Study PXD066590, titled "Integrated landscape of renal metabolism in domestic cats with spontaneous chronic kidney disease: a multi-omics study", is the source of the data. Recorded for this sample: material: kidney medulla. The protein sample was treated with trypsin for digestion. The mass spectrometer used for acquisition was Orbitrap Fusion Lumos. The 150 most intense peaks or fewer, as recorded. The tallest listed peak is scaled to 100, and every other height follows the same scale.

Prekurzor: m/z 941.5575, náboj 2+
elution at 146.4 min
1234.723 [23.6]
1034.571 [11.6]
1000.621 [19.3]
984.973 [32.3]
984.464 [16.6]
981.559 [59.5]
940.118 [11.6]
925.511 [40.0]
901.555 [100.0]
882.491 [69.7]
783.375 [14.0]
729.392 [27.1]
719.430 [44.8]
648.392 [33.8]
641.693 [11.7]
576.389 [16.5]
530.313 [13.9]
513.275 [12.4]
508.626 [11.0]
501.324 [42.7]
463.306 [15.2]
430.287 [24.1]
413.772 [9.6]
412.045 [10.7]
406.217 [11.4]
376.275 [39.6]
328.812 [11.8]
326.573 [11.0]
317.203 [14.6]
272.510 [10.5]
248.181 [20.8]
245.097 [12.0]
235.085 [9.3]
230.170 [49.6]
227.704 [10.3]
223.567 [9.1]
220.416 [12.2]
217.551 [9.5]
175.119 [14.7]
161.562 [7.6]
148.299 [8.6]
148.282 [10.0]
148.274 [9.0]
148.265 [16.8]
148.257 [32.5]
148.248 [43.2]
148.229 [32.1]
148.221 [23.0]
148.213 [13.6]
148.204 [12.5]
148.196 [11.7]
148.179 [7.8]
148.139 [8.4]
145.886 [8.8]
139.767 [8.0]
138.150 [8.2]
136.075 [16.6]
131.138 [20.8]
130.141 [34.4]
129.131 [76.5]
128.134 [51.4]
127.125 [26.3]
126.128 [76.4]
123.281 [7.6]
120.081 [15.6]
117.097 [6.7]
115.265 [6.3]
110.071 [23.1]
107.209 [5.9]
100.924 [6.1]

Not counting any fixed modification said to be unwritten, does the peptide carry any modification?
Yes. On the peptide: a TMT 6/10/11-plex tag on the N-terminus and a TMT 6/10/11-plex tag on K13.

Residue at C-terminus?
It is lysine (K).

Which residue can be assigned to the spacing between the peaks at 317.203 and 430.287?
That is a gap of 113.084, so it matches leucine or isoleucine (L/I) (residue mass 113.084).

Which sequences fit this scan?
[TMT6plex]-SLAFAYVPVELSK[TMT6plex]
Confidence in the match: near certain
Alternative assignments: -

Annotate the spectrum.
901.56 y6, 129.13 reporter ion, 126.13 reporter ion, 882.49 b6, 981.56 b7, 128.13 reporter ion, 230.17 cleaved tag, 719.43 b5, 501.32 b3, 376.28 y1, 130.14 reporter ion, 648.39 b4, 127.13 reporter ion, 430.29 b2, 1234.72 y9, 131.14 reporter ion, 1000.62 y7, 136.08 imm(Y), 576.39 y3, 120.08 imm(F), 463.31 y2, 317.20 b1

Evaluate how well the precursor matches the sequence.
Error in ppm: -0.7 (calculated m/z 941.5581).